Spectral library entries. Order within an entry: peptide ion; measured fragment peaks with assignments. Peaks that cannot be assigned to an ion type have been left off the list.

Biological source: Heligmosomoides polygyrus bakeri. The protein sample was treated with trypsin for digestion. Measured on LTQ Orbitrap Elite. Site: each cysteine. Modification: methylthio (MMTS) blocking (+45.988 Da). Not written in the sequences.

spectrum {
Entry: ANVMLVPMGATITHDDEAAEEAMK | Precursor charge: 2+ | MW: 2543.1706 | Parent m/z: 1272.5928
186.089  13 "b2"
231.115  3 "internal VM"
245.132  4 "internal ML"
278.153  4 "y2"
285.155  39 "b3"
349.190  5 "y3"
388.202  5 "a4"
416.196  35 "b4"
443.268  2 "internal VMLV"
478.234  5 "y4"
501.286  17 "a5"
512.254  22 "b5-NH3"
529.280  68 "b5"
600.355  8 "a6"
607.277  3 "y5"
611.323  22 "b6-NH3"
628.349  31 "b6"
678.313  2 "y6"
749.350  3 "y7"
844.875  4 "y16^2"
878.391  4 "y8"
949.915  5 "y18-H2O^2"
958.921  100 "y18^2"
993.418  5 "y9"
1008.456  19 "y19^2"
1064.996  7 "y20^2"
1108.444  5 "y10"
1130.516  8 "y21^2"
1180.059  3 "y22^2"
1245.503  8 "y11"
1264.081  4 "precursor-NH3^2"
1346.553  12 "y12"
1459.636  4 "y13"
1560.683  6 "y14"
1631.718  3 "y15"
1688.746  5 "y16"
1898.817  5 "y18-H2O"
1916.831  77 "y18"
}
Estimated probability: 0.99